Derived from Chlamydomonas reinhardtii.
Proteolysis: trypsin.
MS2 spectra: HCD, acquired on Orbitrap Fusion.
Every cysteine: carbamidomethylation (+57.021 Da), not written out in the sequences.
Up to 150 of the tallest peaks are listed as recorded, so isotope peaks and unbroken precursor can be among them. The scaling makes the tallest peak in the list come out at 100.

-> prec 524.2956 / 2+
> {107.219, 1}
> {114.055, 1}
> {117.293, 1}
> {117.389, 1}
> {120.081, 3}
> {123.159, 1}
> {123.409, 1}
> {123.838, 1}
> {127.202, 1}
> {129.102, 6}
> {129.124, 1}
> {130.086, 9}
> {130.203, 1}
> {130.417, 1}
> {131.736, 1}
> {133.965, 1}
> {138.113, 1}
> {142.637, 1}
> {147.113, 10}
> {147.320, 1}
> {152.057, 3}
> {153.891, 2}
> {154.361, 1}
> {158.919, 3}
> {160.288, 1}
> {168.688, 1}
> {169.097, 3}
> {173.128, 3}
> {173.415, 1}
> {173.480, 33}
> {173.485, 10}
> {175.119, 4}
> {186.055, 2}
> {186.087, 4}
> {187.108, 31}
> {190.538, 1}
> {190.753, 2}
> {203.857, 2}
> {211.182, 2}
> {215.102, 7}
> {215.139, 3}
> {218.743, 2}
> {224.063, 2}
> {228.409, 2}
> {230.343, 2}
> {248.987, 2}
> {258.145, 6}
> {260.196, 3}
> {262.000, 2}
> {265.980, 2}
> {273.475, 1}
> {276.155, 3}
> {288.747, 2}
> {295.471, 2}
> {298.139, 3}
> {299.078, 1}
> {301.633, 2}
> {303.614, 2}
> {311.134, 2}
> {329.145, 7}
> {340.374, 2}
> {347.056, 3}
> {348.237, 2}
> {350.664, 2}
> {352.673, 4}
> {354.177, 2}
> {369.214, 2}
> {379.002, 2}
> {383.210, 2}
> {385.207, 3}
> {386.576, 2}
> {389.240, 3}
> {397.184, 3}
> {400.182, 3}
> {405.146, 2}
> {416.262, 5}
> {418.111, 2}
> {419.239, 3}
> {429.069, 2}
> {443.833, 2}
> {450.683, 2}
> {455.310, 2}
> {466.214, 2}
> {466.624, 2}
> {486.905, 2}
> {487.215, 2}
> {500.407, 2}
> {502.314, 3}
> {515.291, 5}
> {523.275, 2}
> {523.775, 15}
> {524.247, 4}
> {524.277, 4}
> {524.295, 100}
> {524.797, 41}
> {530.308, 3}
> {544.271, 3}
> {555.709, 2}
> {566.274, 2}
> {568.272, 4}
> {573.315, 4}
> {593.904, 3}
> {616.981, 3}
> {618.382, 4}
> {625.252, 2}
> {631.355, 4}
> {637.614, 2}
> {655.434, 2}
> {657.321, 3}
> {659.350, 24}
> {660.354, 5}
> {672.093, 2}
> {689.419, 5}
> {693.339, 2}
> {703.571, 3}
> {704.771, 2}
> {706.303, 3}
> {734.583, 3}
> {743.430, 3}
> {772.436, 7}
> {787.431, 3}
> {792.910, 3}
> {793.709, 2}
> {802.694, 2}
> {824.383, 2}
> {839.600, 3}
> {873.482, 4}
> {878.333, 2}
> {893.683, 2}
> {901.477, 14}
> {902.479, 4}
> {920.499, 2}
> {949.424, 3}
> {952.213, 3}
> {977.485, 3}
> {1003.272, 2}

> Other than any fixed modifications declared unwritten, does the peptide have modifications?
No modification to report.

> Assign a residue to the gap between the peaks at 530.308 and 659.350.
Gap 129.042: glutamate (E), residue mass 129.043.

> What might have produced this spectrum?
RIPYEIEK (95%)

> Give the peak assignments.
129.102 = y1-H2O+, 130.086 = y1-NH3+, 147.113 = y1+, 258.145 = y2-H2O+, 276.155 = y2+, 389.240 = y3+, 502.314 = a4+, 515.291 = precursor-H2O++, 524.295 = precursor++, 524.797 = precursor++ isotope, 530.308 = b4+, 631.355 = a5+, 659.350 = b5+, 660.354 = b5+ isotope, 772.436 = b6+, 873.482 = a7+, 901.477 = b7+, 902.479 = b7+ isotope

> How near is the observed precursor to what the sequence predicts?
Theory gives m/z 524.2953; the error is then +0.6 ppm.